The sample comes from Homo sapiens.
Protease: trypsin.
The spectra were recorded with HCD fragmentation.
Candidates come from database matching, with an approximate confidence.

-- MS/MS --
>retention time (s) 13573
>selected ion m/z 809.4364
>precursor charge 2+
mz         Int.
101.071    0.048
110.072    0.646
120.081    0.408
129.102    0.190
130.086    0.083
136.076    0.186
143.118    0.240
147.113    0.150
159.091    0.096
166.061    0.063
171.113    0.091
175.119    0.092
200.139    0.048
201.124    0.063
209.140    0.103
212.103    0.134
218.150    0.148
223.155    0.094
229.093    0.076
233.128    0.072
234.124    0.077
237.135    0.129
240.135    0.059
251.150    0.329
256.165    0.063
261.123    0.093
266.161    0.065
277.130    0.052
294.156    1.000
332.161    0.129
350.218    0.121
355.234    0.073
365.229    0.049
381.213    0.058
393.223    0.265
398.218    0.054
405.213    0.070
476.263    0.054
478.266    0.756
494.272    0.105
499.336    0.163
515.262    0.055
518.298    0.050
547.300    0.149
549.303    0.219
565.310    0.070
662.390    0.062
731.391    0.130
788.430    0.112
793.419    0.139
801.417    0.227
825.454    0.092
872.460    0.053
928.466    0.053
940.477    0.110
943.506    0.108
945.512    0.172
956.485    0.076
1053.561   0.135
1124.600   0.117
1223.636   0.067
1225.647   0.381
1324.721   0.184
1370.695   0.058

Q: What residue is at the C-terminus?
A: K (lysine).

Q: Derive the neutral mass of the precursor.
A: Neutral mass: 1616.858 Da; formula: (m/z − 1.00728) × 2.

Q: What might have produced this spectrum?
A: [Carbamyl]-LHVTALDYLAPYAK, probability 0.99

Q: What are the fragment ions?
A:
H immonium: 110.072
a(1): 129.102
y(1)-NH3: 130.086
Y immonium: 136.076
y(1): 147.113
y(2)-H2O: 200.139
y(2)-NH3: 201.124
int HV-CO: 209.140
y(2): 218.150
int PY-CO: 233.128
int HV: 237.135
int PY: 261.123
a(2): 266.161
b(2): 294.156
int APY: 332.161
a(3): 365.229
y(3): 381.213
b(3): 393.223
b(4)-H2O: 476.263
y(4): 478.266
b(4): 494.272
b(5)-H2O: 547.300
y(5): 549.303
b(5): 565.310
y(6): 662.390
y(13)^2+: 731.391
b(7): 793.419
y(7): 825.454
y(8): 940.477
b(8): 956.485
y(9): 1053.561
y(10): 1124.600
y(11): 1225.647
y(12): 1324.721

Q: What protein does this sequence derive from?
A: 60S ribosome subunit biogenesis protein NIP7 homolog (NIP7, Q9Y221), residues 81 to 94.

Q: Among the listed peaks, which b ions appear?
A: b2, b3, b4, b5, b7 and b8.

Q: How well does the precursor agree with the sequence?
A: The m/z calculates to 809.4354, so the error is +1.2 ppm.